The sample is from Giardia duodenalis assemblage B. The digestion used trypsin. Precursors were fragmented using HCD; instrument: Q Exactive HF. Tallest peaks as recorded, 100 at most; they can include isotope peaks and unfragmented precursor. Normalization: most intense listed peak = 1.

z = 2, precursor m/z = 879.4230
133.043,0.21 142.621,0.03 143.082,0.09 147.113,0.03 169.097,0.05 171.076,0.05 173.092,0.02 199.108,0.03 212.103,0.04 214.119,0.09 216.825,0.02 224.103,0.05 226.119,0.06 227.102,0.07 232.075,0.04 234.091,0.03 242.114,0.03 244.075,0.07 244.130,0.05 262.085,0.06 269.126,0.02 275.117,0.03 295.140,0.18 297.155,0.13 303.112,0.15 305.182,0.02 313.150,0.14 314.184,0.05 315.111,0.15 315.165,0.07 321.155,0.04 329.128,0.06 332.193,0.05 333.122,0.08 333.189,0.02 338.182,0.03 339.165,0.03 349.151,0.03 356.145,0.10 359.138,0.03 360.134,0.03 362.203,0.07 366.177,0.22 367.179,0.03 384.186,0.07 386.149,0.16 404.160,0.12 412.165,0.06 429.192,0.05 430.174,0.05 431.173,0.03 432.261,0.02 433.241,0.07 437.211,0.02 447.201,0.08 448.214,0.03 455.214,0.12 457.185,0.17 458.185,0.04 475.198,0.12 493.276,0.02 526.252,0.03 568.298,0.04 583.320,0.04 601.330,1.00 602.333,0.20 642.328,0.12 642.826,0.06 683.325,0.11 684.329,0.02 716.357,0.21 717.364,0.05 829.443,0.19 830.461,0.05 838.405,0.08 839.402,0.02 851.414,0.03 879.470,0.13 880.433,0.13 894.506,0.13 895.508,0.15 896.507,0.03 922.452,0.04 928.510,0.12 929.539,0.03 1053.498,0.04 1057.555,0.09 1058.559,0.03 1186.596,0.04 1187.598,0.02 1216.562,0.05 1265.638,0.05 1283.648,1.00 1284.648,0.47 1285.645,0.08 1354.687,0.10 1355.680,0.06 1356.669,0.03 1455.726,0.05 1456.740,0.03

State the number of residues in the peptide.
The peptide has 18 residues.

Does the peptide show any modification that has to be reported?
Yes, modified as follows: carbamidomethylation on C3.

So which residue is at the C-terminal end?
Lysine, K.

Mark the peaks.
m/z 147.11: y1
m/z 305.18: y3
m/z 362.20: y4
m/z 433.24: y5
m/z 601.33: y7
m/z 716.36: y8
m/z 829.44: y9
m/z 928.51: y10
m/z 1057.56: y11
m/z 1186.60: y12
m/z 1283.65: y13
m/z 642.33: y13++
m/z 1354.69: y14
m/z 1455.73: y15
m/z 143.08: b2
m/z 303.11: b3
m/z 404.16: b4
m/z 475.20: b5
m/z 583.32: y7-H2O
m/z 1265.64: y13-H2O
m/z 386.15: b4-H2O
m/z 457.19: b5-H2O
m/z 275.12: a3
m/z 447.20: a5
m/z 169.10: internal AP
m/z 173.09: internal TA
m/z 199.11: internal PE-CO
m/z 227.10: internal PE
m/z 232.08: internal AC[+57.0215]
m/z 234.09: internal C[+57.0215]T-CO
m/z 244.08: internal C[+57.0215]T-H2O
m/z 262.09: internal C[+57.0215]T
m/z 297.16: internal PAAG
m/z 315.11: internal AC[+57.0215]T-H2O
m/z 333.12: internal AC[+57.0215]T
m/z 356.15: internal PEE
m/z 384.19: internal PAAGS
m/z 430.17: internal C[+57.0215]TAP
m/z 455.21: internal PEEV
m/z 568.30: internal PEEVI
m/z 683.33: internal PEEVID
m/z 133.04: Imm-C(cam)
m/z 458.19: b5-H2O isotope
m/z 602.33: y7 isotope
m/z 642.83: y13++ isotope
m/z 684.33: internal PEEVID isotope
m/z 717.36: y8 isotope
m/z 1058.56: y11 isotope
m/z 1187.60: y12 isotope
m/z 1284.65: y13 isotope
m/z 1285.65: y13 2nd isotope
m/z 1355.68: y14 isotope
m/z 1456.74: y15 isotope

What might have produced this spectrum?
AAC[+57.0215]TAPEEVIDPAAGSAK
ID confidence: secure, 99%
Alternative assignments: none

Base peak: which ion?
That peak, m/z 1283.648, is y13: the last 13 residues (PEEVIDPAAGSAK), charge 1+.

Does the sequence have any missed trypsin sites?
Missed cleavages: none.

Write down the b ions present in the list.
b2, b3, b4 and b5.